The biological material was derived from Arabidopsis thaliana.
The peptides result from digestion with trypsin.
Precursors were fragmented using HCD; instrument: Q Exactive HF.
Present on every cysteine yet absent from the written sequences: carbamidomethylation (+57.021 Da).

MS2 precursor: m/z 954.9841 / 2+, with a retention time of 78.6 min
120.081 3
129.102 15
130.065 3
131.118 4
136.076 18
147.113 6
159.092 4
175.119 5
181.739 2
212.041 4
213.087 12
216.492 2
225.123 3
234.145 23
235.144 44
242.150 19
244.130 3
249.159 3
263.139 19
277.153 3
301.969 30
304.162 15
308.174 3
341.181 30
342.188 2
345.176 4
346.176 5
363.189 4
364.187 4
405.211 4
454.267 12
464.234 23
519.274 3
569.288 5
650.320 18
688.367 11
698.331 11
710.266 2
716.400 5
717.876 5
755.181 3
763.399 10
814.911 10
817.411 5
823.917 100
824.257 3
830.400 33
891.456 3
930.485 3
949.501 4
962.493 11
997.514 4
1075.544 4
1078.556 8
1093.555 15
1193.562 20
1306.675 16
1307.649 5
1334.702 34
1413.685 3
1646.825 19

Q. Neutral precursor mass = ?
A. 1907.954 Da, obtained as 2 × (m/z − 1.00728).

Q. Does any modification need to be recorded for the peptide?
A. Modifications to report: none.

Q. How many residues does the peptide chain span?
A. 16 residues in total.

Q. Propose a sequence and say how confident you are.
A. YVPDKLDESVLWTESK [99%]

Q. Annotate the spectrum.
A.
129.102 → y1-H2O
136.076 → Y immonium
147.113 → y1
159.092 → W immonium
213.087 → internal PD
234.145 → y2
235.144 → a2
244.130 → internal DK
263.139 → b2
341.181 → internal PDK
345.176 → y3-H2O
363.189 → y3
454.267 → internal PDKL
464.234 → y4
650.320 → y5
716.400 → b6
717.876 → y12++
763.399 → y6
814.911 → y14-H2O++
823.917 → y14++
949.501 → y8
1078.556 → y9
1193.562 → y10
1306.675 → y11
1646.825 → y14

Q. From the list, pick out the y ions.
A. y1, y2, y3, y4, y5, y6, y8, y9, y10, y11, y12 and y14.

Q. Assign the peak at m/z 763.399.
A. m/z 763.399 = y6; the last 6 residues (LWTESK), charge 1+.

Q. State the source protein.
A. Ricin B-like lectin EULS3 (EULS3, Q945P1), residues 247 to 262 (not unique: other genes encoding it, 2).

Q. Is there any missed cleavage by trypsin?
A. n = 1; after K5.